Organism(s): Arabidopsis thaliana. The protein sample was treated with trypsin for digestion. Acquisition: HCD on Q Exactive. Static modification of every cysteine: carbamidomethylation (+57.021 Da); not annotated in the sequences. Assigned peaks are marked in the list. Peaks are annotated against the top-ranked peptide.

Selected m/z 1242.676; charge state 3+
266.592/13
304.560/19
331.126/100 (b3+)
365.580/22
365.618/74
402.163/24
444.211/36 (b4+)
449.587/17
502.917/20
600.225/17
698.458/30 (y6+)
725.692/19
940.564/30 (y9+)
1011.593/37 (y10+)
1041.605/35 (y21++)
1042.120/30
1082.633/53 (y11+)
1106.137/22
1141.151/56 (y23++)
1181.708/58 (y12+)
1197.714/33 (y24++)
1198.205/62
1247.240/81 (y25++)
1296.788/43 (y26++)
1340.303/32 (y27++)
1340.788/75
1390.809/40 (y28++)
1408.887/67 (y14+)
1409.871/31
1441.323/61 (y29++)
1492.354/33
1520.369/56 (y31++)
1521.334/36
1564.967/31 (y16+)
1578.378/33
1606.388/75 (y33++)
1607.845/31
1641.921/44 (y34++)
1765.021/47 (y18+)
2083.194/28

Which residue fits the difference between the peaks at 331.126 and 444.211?
Subtraction gives 113.085, which matches the residue mass of leucine or isoleucine (L/I) (113.084).

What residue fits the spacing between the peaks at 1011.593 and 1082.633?
The interval measures 71.040 and matches alanine (A), residue mass 71.037.

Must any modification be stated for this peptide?
Nope.

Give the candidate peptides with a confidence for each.
* TNDLAGDGTTTSVVLAQGFIAEGVKVVAAGANPVLITR [0.99]